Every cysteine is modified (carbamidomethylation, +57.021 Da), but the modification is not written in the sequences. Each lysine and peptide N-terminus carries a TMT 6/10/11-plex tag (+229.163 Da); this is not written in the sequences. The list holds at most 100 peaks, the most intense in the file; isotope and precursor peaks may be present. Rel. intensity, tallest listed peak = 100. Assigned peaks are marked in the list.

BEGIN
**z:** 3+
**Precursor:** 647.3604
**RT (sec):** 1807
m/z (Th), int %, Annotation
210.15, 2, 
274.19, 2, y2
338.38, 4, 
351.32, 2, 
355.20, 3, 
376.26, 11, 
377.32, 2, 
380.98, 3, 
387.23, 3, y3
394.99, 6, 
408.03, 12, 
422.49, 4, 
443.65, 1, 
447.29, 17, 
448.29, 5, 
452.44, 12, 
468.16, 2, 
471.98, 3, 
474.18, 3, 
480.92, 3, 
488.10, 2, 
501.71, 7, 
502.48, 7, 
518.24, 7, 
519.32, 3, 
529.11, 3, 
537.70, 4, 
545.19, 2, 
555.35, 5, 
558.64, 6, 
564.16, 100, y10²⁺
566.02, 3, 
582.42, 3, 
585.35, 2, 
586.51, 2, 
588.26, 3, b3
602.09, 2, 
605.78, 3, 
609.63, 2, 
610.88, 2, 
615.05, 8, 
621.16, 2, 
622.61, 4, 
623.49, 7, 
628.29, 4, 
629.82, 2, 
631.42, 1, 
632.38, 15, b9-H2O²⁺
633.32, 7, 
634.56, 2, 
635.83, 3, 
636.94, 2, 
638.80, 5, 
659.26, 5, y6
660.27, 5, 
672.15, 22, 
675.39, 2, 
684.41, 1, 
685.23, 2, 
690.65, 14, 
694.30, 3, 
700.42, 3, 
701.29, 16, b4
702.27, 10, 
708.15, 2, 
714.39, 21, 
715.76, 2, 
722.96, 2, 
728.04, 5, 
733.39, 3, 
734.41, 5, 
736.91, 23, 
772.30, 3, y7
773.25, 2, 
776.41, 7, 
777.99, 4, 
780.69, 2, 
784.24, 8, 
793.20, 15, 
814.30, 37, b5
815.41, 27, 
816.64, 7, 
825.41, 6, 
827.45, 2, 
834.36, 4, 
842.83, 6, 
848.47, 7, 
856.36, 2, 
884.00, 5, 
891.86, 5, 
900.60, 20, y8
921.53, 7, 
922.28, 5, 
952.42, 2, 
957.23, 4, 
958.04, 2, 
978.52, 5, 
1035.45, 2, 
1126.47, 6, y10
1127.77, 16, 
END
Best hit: EDNLIPEQINASIVR - 0.99
Mods: only the fixed ones | Molecular formula: C81[13C]4H143N22[15N]O28 | Error: +0.8 ppm | Explained intensity: 30% | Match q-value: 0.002 | Precursor neutral mass: 1939.059 Da

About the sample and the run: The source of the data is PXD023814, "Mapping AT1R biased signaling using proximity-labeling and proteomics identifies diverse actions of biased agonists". Origin (species): Homo sapiens. Sample details: material: cells (streptavidin-enriched proximity-labeled proteins); genotype: doxycycline-inducible AT1R-APEX overexpression; extract: biotin-streptavidin enrichment; method: TMT multiplexed labeling, Orbitrap. Protease: trypsin. Fragmented using CID. Fragment masses are of low resolution, good to about 0.5 m/z.